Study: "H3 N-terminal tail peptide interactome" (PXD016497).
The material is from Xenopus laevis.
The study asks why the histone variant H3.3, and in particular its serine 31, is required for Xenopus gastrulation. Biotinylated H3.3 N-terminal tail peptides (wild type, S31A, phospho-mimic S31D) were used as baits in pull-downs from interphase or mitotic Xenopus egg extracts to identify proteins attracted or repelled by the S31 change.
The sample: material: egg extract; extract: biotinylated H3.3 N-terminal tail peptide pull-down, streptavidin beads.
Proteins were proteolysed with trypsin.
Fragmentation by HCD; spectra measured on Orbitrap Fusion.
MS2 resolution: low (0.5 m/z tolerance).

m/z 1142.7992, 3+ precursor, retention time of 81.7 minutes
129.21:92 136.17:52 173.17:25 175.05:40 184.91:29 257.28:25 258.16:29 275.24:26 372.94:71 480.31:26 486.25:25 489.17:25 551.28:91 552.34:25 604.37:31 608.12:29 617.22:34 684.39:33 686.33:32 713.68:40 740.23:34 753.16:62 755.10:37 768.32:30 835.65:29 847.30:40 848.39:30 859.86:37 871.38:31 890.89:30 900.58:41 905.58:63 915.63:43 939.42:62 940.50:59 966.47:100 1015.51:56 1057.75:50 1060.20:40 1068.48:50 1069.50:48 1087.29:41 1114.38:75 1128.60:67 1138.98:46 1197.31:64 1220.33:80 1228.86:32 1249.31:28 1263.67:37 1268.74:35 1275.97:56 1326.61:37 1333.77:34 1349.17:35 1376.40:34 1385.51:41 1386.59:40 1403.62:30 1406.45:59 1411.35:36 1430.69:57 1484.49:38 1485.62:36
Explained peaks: {"175.05": "y1", "480.31": "y4", "551.28": "y5", "552.34": "y5 isotope", "753.16": "y7", "768.32": "b6", "939.42": "y9", "1068.48": "y10", "1128.60": "b9", "1197.31": "y11", "1385.51": "b11", "1386.59": "b11 isotope", "1484.49": "y26^2 or b12"}
Top candidate: [Acetyl]-TEWGDHFVNQEVEDDEEQEEGESDASAFR (prob. 0.90)
Modified residues: acetylation on the N-terminus; Molecular formula: C143H200N38O61; Calculated monoisotopic mass: 3425.3716 Da; Precursor mass error: +1.2 ppm; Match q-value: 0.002